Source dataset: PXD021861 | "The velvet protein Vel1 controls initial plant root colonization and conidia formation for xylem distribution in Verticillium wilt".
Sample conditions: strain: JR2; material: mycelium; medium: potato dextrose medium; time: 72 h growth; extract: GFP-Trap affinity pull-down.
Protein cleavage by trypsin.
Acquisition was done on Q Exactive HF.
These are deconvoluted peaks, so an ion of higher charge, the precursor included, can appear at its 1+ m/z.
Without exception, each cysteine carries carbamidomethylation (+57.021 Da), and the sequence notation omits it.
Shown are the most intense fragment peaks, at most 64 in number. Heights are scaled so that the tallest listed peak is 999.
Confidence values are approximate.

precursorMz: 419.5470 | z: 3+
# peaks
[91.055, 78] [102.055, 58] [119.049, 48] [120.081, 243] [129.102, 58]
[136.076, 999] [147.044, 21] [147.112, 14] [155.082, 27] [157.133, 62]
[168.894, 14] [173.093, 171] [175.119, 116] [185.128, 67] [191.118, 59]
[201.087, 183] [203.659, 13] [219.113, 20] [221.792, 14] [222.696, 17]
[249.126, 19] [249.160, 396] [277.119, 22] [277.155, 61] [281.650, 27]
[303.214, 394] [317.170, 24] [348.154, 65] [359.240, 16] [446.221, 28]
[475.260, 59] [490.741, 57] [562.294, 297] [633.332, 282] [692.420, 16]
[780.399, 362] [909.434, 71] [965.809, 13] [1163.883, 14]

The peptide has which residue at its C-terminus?
Arginine [R].

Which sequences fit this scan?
{"YLAEFASGDKR": "high"}

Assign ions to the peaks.
175.119 [y1], 303.214 [y2], 475.260 [y4], 562.294 [y5], 281.650 [y5 2+], 633.332 [y6], 317.170 [y6 2+], 780.399 [y7], 909.434 [y8], 490.741 [y9 2+], 277.155 [b2], 446.221 [y8-H2O 2+], 249.160 [a2], 157.133 [int(LA-CO)], 173.093 [int(AE-CO)], 185.128 [int(LA)], 191.118 [int(FA-CO)], 201.087 [int(AE)], 219.113 [int(FA)], 277.119 [int(EF)], 348.154 [int(AEF)], 102.055 [Imm-E], 120.081 [Imm-F], 136.076 [Imm-Y]